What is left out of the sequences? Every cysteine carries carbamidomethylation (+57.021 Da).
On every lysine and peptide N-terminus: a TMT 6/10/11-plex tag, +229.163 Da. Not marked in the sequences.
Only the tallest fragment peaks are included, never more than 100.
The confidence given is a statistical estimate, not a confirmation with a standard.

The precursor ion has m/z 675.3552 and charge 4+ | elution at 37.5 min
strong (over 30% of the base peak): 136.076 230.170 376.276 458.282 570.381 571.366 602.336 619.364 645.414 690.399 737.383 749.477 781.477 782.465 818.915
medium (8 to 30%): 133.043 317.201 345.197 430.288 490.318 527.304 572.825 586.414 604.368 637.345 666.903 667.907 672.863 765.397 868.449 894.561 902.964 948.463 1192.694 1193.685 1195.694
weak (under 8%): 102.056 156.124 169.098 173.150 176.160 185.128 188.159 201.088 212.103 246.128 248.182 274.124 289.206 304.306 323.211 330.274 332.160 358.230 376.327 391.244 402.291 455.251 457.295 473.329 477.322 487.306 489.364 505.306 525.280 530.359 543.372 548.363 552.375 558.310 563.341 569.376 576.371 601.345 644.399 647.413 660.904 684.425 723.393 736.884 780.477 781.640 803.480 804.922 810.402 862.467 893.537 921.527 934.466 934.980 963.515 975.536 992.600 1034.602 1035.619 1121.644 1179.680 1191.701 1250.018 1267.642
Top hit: NVDKNDEAEYVCIAENK
Reliability: 99%
Lower-ranked matches: nothing close
Theoretical neutral mass: 2697.3888 Da
Error: +1.1 ppm
Protein: Neural cell adhesion molecule 1 (Ncam1, P13596)
Precursor neutral mass: 2697.392 Da
Fragment assignments: E immonium = 102.056, C(cam) immonium = 133.043, Y immonium = 136.076, whole tag = 230.170, y1 = 376.276, b4²⁺ = 458.282, y2 = 490.318, b3 = 558.310, b6²⁺ = 572.825, y3-H2O = 601.345, y3-NH3 = 602.336, y3 = 619.364, b7²⁺ = 637.345, b8²⁺ = 672.863, y4 = 690.399, b9²⁺ = 737.383, y5 = 803.480, b10-NH3²⁺ = 810.402, b10²⁺ = 818.915, b11²⁺ = 868.449, b12²⁺ = 948.463, y6 = 963.515

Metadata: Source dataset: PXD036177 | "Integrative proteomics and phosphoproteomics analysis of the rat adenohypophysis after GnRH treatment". The sample analysed here came from Rattus norvegicus. Sample details: material: adenohypophysis; multiplexed conditions: negative control and GnRH (gonadorelin) treated. Enzyme used for proteolysis: trypsin. Acquired on Q Exactive HF with HCD.